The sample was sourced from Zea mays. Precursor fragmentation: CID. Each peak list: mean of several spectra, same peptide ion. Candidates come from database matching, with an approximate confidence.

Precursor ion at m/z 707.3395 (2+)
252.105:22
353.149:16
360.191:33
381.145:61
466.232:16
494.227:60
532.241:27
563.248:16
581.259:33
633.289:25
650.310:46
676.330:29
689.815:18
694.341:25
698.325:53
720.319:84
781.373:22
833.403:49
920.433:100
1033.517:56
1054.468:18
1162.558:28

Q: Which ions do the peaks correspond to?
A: y4 at 360.19 | y6 +GN[Deamidated] at 532.24 | y7 +T at 633.29 | y8 +S at 720.32 | y9 +L at 833.40 | y10 +S at 920.43 | y11 +L at 1033.52 | y12 +E at 1162.56 | y13^2 +H at 650.31 | b3 +GGH at 252.11 | b4 +E at 381.15 | b5 +L at 494.23 | b6 +S at 581.26 | b7 +L at 694.34 | b8 +S at 781.37 | b11 +TGN[Deamidated] at 1054.47 | b12^2 +A at 563.25 | b7-H2O at 676.33 | a4 at 353.15 | a5 at 466.23 | prec-H2O^2 at 698.33

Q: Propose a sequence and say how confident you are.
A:
#1 GGHELSLSTGN[Deamidated]AGGR: 99%

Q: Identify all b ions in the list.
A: b3, b4, b5, b6, b7, b8, b11 and b12.

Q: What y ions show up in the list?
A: y4, y6, y7, y8, y9, y10, y11, y12 and y13.

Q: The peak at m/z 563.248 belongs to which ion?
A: The peak at m/z 563.248 is the ion b12^2, which here means the first 12 residues (GGHELSLSTGNA), charge 2+.